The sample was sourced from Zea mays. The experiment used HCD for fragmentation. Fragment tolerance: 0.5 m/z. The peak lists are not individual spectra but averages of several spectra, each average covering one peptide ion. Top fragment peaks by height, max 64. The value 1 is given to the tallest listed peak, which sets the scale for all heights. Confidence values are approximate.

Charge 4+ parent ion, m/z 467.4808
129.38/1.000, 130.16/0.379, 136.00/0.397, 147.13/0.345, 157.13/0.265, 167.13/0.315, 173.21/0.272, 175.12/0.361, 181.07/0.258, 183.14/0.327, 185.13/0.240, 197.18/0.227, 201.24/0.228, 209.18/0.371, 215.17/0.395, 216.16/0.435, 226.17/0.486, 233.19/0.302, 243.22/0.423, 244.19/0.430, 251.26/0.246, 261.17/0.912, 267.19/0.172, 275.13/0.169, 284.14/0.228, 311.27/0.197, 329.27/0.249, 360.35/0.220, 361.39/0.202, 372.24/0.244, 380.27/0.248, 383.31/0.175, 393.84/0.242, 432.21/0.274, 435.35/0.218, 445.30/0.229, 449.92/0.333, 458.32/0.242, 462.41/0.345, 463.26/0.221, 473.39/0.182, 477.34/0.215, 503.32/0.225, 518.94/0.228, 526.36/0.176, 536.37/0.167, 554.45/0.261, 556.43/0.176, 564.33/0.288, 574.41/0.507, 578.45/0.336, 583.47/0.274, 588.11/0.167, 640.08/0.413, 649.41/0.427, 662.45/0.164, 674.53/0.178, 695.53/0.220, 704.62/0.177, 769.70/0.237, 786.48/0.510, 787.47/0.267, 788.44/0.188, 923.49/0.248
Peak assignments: 147.13 is y1, 261.17 is y2, 477.34 is y4, 578.45 is y5, 649.41 is y6, 786.48 is y7, 393.84 is y7^2+, 923.49 is y8, 462.41 is y8^2+, 518.94 is y9^2+, 583.47 is y10^2+, 640.08 is y11^2+, 704.62 is y12^2+, 201.24 is b2, 329.27 is b3, 243.22 is y2-H2O, 372.24 is y3-H2O, 311.27 is b3-H2O, 173.21 is a2, 574.41 is b15^3+ or y10-H2O^2+, 787.47 is y7 isotope
Top hit: LSQMEIELHHATSENK (99%)
Elemental formula: C78H127N23O28S
Residues the ladder does not order: L1-S2, S13-E14